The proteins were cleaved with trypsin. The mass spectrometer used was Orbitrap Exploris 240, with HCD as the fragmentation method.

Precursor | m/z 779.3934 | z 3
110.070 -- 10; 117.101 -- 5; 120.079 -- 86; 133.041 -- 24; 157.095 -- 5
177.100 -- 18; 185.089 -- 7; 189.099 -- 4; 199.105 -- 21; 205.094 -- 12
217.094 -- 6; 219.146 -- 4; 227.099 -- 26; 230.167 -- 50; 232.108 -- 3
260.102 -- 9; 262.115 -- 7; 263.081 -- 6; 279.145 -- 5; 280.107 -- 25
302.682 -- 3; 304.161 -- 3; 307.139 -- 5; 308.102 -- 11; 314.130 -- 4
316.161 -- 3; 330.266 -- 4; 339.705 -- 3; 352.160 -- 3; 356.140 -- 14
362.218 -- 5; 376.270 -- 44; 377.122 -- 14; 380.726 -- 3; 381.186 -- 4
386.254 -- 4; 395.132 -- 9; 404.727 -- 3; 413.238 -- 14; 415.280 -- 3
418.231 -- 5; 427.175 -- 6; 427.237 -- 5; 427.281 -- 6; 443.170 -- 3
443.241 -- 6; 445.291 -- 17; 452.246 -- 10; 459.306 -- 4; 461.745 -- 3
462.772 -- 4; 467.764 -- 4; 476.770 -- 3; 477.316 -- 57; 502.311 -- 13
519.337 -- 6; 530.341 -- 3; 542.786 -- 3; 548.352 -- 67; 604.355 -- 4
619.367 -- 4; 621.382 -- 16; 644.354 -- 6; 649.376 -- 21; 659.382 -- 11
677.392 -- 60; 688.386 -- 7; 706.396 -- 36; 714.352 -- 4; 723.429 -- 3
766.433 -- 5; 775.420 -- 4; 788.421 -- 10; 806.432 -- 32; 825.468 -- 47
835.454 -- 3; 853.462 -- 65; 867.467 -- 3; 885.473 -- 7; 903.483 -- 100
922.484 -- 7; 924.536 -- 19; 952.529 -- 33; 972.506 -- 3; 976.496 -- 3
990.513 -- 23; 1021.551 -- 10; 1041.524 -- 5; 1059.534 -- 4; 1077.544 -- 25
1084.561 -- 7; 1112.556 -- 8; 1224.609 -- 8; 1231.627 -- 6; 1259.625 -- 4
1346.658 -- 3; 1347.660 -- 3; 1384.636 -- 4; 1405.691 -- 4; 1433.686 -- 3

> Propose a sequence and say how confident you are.
SK(tmt)GFGFVC(cam)FSSPEEATK(tmt)
Assignment confidence: 0.99
Could also be: n/a

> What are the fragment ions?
{"y1 +K(tmt)": 376.270, "y2 +T": 477.316, "y3 +A": 548.352, "y4 +E": 677.392, "y5 +E": 806.432, "y6 +P": 903.483, "y6(2+)": 452.246, "y7 +S": 990.513, "y8 +S": 1077.544, "y9 +F": 1224.609, "y10 +C(cam)": 1384.636, "b2 +SK(tmt)": 445.291, "b3 +G": 502.311, "b4 +F": 649.376, "b5 +G": 706.396, "b6 +F": 853.462, "b6(2+)": 427.237, "b7 +V": 952.529, "b7(2+)": 476.770, "b8 +C(cam)": 1112.556, "b9 +F": 1259.625, "b10 +S": 1346.658, "b11 +S": 1433.686, "y2-H2O": 459.306, "y3-H2O": 530.341, "y4-H2O": 659.382, "y5-H2O": 788.421, "y6-H2O": 885.473, "y6-H2O(2+)": 443.241, "y7-H2O": 972.506, "y8-H2O": 1059.534, "b2-H2O": 427.281, "b5-H2O": 688.386, "b6-H2O": 835.454, "b6-H2O(2+)": 418.231, "b7-H2O(2+)": 467.764, "a4": 621.382, "a6": 825.468, "a7": 924.536, "a8": 1084.561, "a9": 1231.627, "a11": 1405.691, "internal SP-CO": 157.095, "internal GF-CO": 177.100, "internal SP": 185.089, "internal PE-CO": 199.105, "internal GF": 205.094, "internal PE": 227.099, "internal VC(cam)-CO": 232.108, "internal VC(cam)": 260.102, "internal GFG": 262.115, "internal C(cam)F-CO": 280.107, "internal GFV": 304.161, "internal C(cam)F": 308.102, "internal SPE": 314.130, "internal FGF": 352.160, "internal PEE": 356.140, "internal C(cam)FS-H2O": 377.122, "internal C(cam)FS": 395.132, "internal K(tmt)G": 415.280, "internal PEEA": 427.175, "internal SPEE": 443.170, "internal K(tmt)GFG": 619.367, "immonium F": 120.079, "immonium C(cam)": 133.041, "cleaved tag": 230.167, "b10 13C": 1347.660}

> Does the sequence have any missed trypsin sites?
Yes, 1; the enzyme did not cut after K2.

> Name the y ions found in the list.
y1, y2, y3, y4, y5, y6, y7, y8, y9 and y10.

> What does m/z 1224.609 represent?
m/z 1224.609 is assigned as y9, that is, the last 9 residues (FSSPEEATK), charge 1+.